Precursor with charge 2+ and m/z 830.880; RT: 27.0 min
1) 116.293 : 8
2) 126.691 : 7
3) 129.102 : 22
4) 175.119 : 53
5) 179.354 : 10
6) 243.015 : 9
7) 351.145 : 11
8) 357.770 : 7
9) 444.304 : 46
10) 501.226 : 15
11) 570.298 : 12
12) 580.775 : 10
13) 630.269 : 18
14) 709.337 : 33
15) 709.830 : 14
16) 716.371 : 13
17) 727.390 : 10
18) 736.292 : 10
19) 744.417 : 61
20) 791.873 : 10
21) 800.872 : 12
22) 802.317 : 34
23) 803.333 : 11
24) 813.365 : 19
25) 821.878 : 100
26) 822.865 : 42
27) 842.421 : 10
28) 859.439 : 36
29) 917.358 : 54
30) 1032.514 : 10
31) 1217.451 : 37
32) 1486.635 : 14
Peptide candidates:
1) GGEKEEGDDGQDLRR (99%)
Calculated monoisotopic mass: 1659.7449 Da | Intensity explained: 70% | Backbone bonds with an ion: 7 of 14 | Precursor neutral mass: 1659.745 Da
Interpreted peaks:
  175.12 y1
  444.30 y3
  501.23 b5
  580.78 y10++
  630.27 b6
  709.34 y12++
  727.39 y6-NH3
  744.42 y6
  802.32 b8
  821.88 parent-H2O++
  842.42 y7-NH3
  859.44 y7
  917.36 b9
  1217.45 b12
  1486.64 b14

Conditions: Species in the dataset: Homo sapiens and Mus musculus. Proteins were cut into peptides with trypsin. Mass spectrometer: Q Exactive.